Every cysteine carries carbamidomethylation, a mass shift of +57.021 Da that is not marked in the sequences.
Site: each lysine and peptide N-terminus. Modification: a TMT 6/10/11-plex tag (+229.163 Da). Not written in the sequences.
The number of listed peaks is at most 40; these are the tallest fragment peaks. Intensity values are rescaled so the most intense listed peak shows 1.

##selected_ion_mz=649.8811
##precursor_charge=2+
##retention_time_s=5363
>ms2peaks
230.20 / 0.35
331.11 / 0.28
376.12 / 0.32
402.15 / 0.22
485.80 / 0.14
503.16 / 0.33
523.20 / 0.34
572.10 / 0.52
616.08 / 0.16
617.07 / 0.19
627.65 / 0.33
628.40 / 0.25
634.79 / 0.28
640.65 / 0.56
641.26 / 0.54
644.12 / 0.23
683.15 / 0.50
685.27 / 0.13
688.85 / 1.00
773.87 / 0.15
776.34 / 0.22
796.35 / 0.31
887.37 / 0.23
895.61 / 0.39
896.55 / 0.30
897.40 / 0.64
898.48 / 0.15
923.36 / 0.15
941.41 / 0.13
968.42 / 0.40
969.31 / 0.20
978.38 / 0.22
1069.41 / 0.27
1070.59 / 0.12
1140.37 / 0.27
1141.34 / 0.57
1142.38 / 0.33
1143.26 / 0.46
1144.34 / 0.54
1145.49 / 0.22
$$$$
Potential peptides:
#1 TATLCFK [high, 99%]
Calculated mass: 1297.7470 Da | Mass error: +0.5 ppm | Explained intensity: 36% | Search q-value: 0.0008 | From protein: A-kinase anchor protein 5 (Akap5, D3YVF0) | Measured neutral mass: 1297.748 Da
Explained peaks:
376.12  y1
523.20  y2
683.15  y3
796.35  y4
897.40  y5
968.42  y6
331.11  b1
402.15  b2
503.16  b3
776.34  b5
923.36  b6
640.65  precursor-H2O^2
898.48  y5 M+1
969.31  y6 M+1

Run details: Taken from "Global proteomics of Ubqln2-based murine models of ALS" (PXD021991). Organisms in this study: Homo sapiens and Mus musculus. Sample conditions: material: hippocampus; tmt channels: Ubqln2 knockout and wild type littermates mixed; method: TMT10-plex SPS-MS3, Orbitrap Fusion; fraction: 5. Peptides were produced with trypsin as the protease. Fragmentation technique: CID. Fragment tolerance: 0.5 m/z.